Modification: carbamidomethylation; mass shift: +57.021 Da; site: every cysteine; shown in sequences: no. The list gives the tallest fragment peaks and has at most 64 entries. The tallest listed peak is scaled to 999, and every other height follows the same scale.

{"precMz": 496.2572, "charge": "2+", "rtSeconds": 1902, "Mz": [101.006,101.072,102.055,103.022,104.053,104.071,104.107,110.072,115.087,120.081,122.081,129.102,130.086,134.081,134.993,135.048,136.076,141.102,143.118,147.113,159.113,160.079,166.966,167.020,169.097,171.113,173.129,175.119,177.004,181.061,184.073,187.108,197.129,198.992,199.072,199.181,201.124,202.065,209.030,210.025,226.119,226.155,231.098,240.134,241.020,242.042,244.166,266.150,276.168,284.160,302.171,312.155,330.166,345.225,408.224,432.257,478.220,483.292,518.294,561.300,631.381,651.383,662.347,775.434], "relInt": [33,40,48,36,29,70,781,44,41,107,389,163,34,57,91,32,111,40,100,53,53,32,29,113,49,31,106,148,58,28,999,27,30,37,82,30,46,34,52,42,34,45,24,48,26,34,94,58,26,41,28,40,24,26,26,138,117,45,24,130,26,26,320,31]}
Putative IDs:
#1 [+42.0106]-SSLTESAVR 99%
Calculated monoisotopic mass: 990.4982 Da
Matched intensity: 18%
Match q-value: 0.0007
Order not shown by the fragments: S1-S2, A7-V8
Marked peaks:
- y1, 175.119
- y3, 345.225
- y4, 432.257
- y5, 561.300
- y6, 662.347
- y7, 775.434
- b3, 330.166
- b2-H2O, 199.072
- b3-H2O, 312.155
- a1, 102.055
- a3, 302.171

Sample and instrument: The biological material was derived from Macrostomum lignano. Experimental condition: strain: DV1. Protein digestion was performed with trypsin. Fragmentation was carried out by HCD, with Q Exactive as the instrument.